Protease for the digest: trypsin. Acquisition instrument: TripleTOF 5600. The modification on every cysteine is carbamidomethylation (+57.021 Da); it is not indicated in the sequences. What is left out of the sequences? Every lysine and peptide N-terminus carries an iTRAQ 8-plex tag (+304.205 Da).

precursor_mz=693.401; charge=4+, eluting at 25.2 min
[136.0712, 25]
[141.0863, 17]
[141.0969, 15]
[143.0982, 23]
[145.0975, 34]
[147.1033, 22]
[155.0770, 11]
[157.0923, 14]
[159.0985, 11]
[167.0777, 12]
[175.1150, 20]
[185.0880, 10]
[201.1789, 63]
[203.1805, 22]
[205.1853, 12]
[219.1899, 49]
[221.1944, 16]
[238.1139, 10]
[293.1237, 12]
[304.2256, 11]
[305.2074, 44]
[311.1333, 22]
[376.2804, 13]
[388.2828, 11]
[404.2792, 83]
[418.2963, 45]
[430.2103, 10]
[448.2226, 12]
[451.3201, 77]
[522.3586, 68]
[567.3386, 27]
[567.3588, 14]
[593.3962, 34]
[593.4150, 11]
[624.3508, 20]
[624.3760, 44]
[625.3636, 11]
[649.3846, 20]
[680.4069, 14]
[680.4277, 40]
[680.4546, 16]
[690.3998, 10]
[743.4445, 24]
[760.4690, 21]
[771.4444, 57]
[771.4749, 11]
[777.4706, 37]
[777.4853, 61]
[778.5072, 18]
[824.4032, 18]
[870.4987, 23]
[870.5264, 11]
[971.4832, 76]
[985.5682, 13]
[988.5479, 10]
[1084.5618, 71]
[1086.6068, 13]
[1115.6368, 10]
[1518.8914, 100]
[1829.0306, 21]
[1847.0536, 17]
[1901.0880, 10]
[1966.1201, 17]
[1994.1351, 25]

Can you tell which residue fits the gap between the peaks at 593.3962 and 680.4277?
For a gap of 87.0315, the match is serine (S), with residue mass 87.0320.

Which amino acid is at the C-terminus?
Lysine, i.e. K.

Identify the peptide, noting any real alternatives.
VYGFVSEKPGSSFPSAAK
Estimated probability: 99%

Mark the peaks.
a1 (376.2804), b1 (404.2792), y1 (451.3201), y2 (522.3586), b2 (567.3386), y3 (593.3962), b3 (624.3760), int. SEK (649.3846), y4 (680.4277), a4 (743.4445), y5-NH3 (760.4690), b4 (771.4444), y5 (777.4706), b5 (870.4987), b13-H2O²⁺ (988.5479), b8 (1518.8914), b12-H2O (1829.0306), b12 (1847.0536), y13 (1901.0880), b13 (1994.1351)